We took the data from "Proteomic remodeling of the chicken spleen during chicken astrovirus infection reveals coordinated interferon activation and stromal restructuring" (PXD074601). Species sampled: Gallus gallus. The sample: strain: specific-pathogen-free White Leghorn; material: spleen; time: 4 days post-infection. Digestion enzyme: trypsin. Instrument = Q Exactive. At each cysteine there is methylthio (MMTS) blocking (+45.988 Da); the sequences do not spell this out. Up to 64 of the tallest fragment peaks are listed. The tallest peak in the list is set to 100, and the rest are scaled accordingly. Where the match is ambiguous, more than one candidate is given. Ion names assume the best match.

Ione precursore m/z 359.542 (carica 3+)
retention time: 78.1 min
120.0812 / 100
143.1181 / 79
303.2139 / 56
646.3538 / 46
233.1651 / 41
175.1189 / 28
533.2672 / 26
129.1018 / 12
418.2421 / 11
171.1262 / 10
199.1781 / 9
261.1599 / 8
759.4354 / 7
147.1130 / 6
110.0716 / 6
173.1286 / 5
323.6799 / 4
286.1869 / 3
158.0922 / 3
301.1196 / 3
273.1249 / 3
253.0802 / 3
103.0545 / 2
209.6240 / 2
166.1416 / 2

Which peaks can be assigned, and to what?
120.0812  imm(F)
143.1181  a2
158.0922  y1-NH3
175.1189  y1
209.6240  y3++
233.1651  LF-CO internal
261.1599  LF internal
286.1869  y2-NH3
303.2139  y2
323.6799  y5++
418.2421  y3
533.2672  y4
646.3538  y5
759.4354  y6

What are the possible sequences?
{"GLFIIDDKR": "secure"}